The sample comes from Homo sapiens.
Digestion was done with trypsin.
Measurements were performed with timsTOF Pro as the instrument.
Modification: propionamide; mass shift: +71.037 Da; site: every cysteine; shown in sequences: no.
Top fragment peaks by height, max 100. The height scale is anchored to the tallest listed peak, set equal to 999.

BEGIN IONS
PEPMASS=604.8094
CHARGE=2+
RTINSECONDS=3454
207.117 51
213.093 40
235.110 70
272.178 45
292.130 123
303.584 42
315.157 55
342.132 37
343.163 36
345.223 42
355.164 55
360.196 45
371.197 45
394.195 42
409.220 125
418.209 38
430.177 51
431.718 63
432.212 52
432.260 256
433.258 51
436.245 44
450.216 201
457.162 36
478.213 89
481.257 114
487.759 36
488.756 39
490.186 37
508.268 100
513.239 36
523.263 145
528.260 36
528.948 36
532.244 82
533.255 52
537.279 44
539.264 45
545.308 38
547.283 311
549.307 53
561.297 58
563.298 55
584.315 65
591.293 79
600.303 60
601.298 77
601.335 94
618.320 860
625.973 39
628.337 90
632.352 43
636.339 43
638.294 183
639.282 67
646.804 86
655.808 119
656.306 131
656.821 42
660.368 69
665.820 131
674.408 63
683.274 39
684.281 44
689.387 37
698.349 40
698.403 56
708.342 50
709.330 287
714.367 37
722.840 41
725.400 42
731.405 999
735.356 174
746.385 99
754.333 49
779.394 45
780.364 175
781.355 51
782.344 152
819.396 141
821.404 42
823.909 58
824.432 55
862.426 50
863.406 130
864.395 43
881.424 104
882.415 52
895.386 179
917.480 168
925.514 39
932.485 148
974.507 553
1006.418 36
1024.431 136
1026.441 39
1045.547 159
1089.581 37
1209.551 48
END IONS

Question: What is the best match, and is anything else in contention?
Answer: YAGWLADGSLR [very strong]

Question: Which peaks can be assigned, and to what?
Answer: {"a2": 207.117, "b2": 235.110, "b3": 292.130, "y4": 432.260, "a4": 450.216, "b4": 478.213, "y9²⁺": 487.759, "y5": 547.283, "a5": 563.298, "b5": 591.293, "y6-H2O": 600.303, "y6-NH3": 601.298, "y6": 618.320, "y7": 731.405, "y8": 917.480, "y9": 974.507, "y10": 1045.547}